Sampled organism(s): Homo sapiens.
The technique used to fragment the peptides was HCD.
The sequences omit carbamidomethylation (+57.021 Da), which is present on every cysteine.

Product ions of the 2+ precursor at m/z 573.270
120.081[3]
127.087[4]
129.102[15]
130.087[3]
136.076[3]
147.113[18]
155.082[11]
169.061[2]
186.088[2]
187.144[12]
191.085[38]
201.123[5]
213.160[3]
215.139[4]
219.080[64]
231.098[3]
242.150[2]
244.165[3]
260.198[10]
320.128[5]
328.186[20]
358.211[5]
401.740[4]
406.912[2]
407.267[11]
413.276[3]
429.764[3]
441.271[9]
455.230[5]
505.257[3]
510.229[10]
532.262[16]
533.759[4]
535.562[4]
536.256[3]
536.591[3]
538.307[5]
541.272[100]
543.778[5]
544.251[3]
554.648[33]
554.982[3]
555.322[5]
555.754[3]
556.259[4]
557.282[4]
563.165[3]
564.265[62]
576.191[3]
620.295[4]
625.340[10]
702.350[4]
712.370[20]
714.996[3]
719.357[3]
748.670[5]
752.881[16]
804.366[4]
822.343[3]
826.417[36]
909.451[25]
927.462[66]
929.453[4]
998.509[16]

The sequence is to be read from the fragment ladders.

The 2+ precursor ion, m/z 573.270, has neutral mass 1144.525 Da.

The y ions, taken from the C-terminus, build up from water plus a proton (19.018):
y1 147.113: +128.095 = K
y2 260.198: +113.085 = L/I
y3 407.267: +147.069 = F
y4 538.307: +131.040 = M
y5 625.340: +87.033 = S
y6 712.370: +87.030 = S
y7 826.417: +114.047 = N
y8 927.462: +101.045 = T
y9 998.509: +71.047 = A
The whole peptide (MH+) lies 147.02 above the last y ion, matching M(+15.99)

b ions read from the N-terminal end; the starting point is a proton (1.007):
b2 219.080: +218.073 = a gap (could be A + M(+15.99), or M + S, in either order)
b3 320.128: +101.048 = T

The match is M[Oxidation]ATNSSMFLK (calculated mass 1144.526 Da). The masses do not tell L from I, so that choice is not read from the ladders.

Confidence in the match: 0.99
Peak identities:
120.081 imm F
129.102 y(1)-H2O+
130.087 y(1)-NH3+
147.113 y(1)+
155.082 b(2)-CH4SO+
191.085 a(2)+
219.080 b(2)+
260.198 y(2)+
320.128 b(3)+
407.267 y(3)+
455.230 y(8)-H2O++
538.307 y(4)+
541.272 parent-CH4SO++
564.265 parent-H2O++
625.340 y(5)+
712.370 y(6)+
822.343 b(8)-CH4SO+
826.417 y(7)+
909.451 y(8)-H2O+
927.462 y(8)+
998.509 y(9)+